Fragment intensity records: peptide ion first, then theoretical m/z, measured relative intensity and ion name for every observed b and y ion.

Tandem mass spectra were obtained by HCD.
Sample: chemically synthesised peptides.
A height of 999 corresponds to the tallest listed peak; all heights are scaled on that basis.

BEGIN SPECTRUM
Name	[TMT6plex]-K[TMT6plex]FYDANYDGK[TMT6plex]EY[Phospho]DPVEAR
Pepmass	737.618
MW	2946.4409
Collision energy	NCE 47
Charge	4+
#mz;Height;ion
175.119;400;y1
246.156;490;y2
294.218;90;b1²⁺
367.752;80;b2²⁺
375.199;100;y3
449.284;60;b3²⁺
506.797;539;b4²⁺
542.316;80;b5²⁺
571.320;999;y5
587.428;80;b1
599.337;140;b6²⁺
673.698;20;b11³⁺
680.869;20;b7²⁺
734.497;20;b2
736.853;20;y10²⁺
738.382;70;b8²⁺
766.893;30;b9²⁺
793.050;20;b13³⁺
897.560;20;b3
1012.587;80;b4
1197.667;20;b6
END SPECTRUM

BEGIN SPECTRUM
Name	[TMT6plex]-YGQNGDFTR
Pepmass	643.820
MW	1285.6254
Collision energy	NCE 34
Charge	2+
#mz;Height;ion
175.119;380;y1
276.167;60;y2
393.234;240;b1
423.235;999;y3
450.255;90;b2
538.262;10;y4
578.314;130;b3
595.283;30;y5
692.357;60;b4
709.326;60;y6
749.378;50;b5
837.385;30;y7
864.405;859;b6
894.406;250;y8
1011.473;120;b7
1112.521;110;b8
END SPECTRUM

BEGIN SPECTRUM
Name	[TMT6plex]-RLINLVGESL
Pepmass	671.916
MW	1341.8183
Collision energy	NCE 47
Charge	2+
#mz;Height;ion
132.102;714;y1
219.134;775;y2
386.271;489;b1
420.287;612;b5²⁺
469.821;204;b6²⁺
498.332;204;b7²⁺
499.355;143;b2
562.853;61;b8²⁺
612.439;163;b3
726.482;999;b4
839.566;265;b5
938.635;41;b6
995.656;82;b7
1124.699;20;b8
END SPECTRUM